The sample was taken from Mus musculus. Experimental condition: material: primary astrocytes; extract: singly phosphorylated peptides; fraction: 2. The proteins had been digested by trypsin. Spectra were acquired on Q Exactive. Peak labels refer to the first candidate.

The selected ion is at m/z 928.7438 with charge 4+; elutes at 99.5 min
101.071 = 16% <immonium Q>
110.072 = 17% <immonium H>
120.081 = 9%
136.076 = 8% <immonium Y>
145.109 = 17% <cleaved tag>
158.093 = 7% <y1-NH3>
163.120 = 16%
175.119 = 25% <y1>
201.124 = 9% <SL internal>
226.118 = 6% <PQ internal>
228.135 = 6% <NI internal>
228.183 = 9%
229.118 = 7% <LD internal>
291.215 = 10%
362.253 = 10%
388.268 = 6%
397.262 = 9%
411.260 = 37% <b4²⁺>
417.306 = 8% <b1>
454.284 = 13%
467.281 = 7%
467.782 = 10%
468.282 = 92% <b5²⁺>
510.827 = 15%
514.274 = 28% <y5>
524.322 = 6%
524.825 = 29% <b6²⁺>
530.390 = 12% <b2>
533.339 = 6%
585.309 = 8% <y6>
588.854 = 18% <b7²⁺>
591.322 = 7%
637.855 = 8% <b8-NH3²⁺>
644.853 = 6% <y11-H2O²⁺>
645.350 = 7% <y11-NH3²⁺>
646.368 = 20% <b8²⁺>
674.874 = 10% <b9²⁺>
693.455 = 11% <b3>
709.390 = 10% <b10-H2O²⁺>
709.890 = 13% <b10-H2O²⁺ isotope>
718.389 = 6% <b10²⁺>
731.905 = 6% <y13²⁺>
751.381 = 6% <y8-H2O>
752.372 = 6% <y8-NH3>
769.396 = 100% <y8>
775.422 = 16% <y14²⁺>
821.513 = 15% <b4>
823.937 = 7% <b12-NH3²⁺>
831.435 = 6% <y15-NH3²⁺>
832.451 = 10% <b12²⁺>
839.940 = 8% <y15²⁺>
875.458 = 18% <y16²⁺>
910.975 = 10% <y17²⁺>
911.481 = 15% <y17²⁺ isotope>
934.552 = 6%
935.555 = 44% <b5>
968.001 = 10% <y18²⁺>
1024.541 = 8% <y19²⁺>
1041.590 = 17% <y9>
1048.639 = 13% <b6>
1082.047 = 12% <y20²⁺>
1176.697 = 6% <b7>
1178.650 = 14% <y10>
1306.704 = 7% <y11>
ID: (itraq4)-K(itraq4)IYQNIQDGSLDLNAAESGVQHK(itraq4)PSAPQGGR at M+1 (favoured); (itraq4)-K(itraq4)IYQNIQDGSLDLDAAESGVQHK(itraq4)PSAPQGGR (outside chance)
The evidence is split between these peptides.
Observed mass: 3710.946 Da (M+1 peak)